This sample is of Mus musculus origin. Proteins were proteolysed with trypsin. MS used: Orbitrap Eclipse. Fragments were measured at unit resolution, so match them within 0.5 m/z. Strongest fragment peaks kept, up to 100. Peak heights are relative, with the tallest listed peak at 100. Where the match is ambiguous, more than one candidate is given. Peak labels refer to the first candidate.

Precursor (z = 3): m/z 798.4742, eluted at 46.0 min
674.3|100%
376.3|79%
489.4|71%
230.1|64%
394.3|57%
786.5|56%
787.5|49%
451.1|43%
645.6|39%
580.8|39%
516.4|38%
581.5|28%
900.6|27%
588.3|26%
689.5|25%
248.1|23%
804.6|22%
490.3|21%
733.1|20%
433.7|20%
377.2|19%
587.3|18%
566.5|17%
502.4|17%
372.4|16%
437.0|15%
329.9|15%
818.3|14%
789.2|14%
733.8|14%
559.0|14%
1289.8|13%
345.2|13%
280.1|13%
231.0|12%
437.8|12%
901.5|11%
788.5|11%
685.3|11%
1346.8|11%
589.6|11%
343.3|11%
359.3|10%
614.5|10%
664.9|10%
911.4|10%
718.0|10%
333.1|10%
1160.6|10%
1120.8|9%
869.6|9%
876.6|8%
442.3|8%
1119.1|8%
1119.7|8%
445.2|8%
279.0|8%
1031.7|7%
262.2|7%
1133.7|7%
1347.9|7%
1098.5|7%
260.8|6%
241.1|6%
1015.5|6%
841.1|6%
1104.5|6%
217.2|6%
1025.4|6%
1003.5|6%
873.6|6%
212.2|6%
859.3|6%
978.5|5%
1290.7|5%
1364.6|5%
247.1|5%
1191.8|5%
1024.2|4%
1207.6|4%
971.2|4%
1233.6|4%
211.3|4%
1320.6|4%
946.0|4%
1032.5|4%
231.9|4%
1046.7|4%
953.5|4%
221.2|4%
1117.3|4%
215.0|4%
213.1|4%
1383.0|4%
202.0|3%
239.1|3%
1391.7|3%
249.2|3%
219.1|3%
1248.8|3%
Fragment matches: 376.3: y1+ | 489.4: y2+ | 588.3: y3+ | 689.5: y4+ | 786.5: y5+ | 1104.5: y8+ | 1233.6: y9+ | 587.3: b1+ | 394.3: b3++ | 1031.7: b5+ | 516.4: b5++ | 1160.6: b6+ | 580.8: b6++ | 1289.8: b7+ | 645.6: b7++ | 1346.8: b8+ | 674.3: b8++ | 804.6: b10++ | 359.3: y1-NH3+ | 664.9: b8-H2O++ | 451.1: b4++ or y6++ | 900.6: y6+ or b4+ | 377.2: y1+ isotope | 490.3: y2+ isotope | 1290.7: b7+ isotope | 1347.9: b8+ isotope
ID: (tmt)-K(tmt)VTLMEEGFNPTVIK(tmt) [confident, 99%]
PTMs: a TMT 6/10/11-plex tag on the N-terminus, a TMT 6/10/11-plex tag on K1 and a TMT 6/10/11-plex tag on K15
Theoretical neutral mass: 2392.4008 Da
Error: -0.0 ppm
Explained intensity: 51%
Cleavages seen: 11 of 14
Taxon: Mus musculus
Order not shown by the fragments: V2-T3, L4-M5, F9-N10